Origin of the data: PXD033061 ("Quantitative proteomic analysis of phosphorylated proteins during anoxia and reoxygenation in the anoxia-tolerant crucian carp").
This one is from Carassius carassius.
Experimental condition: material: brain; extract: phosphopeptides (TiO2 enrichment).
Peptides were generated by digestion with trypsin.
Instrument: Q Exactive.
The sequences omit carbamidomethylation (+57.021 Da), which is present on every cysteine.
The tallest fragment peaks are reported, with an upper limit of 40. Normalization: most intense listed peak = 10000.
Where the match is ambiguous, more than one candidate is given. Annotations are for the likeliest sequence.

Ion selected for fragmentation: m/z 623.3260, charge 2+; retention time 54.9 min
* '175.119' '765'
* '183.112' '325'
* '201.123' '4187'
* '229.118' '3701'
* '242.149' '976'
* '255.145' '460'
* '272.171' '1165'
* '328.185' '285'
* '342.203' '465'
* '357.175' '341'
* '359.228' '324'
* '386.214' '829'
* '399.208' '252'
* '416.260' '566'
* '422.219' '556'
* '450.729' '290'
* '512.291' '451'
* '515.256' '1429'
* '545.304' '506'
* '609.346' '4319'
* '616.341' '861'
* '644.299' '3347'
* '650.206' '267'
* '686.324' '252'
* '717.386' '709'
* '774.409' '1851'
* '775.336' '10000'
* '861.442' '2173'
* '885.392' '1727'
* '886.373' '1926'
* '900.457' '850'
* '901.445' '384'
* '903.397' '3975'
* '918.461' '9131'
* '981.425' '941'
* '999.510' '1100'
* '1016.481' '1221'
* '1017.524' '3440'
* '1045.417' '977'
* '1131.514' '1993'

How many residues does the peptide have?
A total of 12 residues.

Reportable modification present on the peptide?
No, there is none to report.

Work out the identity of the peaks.
y1 (175.119), a2 (201.123), b2 (229.118), int(LQ) (242.149), b3 (328.185), y3 (416.260), y8-H2O++ (422.219), y9-H2O++ (450.729), y4 (545.304), y5 (616.341), y6 (717.386), y7 (774.409), y8 (861.442), y9-H2O (900.457), y9-NH3 (901.445), y9 (918.461), y10 (1017.524)

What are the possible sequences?
DIVGSGTAELQR (secure, 99%)
Further peaks fit a co-eluting peptide: LDLQMEENPR (2+), giving y2 (272.171), b3 (342.203), y3 (386.214), y4 (515.256), y5 (644.299), y6 (775.336), y7 (903.397), y8 (1016.481), y9 (1131.514)